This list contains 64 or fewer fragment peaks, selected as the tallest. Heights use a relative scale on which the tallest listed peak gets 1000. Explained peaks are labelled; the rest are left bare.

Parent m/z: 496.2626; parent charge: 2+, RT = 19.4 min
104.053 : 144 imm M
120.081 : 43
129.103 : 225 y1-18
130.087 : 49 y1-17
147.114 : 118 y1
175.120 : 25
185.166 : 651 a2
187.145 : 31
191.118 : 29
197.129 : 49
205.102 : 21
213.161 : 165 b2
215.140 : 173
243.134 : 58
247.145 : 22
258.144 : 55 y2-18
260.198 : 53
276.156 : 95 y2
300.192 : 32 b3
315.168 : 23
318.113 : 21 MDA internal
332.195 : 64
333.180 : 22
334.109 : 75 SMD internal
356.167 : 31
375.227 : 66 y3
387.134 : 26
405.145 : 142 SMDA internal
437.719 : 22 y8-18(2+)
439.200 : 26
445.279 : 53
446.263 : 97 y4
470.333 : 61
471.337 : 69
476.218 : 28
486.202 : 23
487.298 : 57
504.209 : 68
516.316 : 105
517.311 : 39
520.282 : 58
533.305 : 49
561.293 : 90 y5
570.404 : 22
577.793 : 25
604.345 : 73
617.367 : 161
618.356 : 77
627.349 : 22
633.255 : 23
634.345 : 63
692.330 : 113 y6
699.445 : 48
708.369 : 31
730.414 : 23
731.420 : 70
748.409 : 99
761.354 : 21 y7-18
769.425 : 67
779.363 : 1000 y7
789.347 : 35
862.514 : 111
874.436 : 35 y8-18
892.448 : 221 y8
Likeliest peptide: VLSMDAVEK, 99%
Theoretical neutral mass: 990.5056 Da
Precursor mass error: +5.1 ppm
Explained intensity: 60%
Precursor neutral mass: 990.511 Da
Probably co-isolated: ELMTAINAK [z=2] - b2 (243.134); y3 (332.195); y4 (445.279); y5 (516.316); y6 (617.367); y7 (748.409)

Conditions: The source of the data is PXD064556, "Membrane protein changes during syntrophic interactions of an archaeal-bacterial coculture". Species in the dataset: Nitratidesulfovibrio vulgaris str. Hildenborough and Methanococcus maripaludis S2. Sample details: material: whole cells; medium: CCMA medium, anaerobic, 37 °C; time: stationary phase. Cleaved with trypsin. Measured on Orbitrap Exploris 480 (HCD).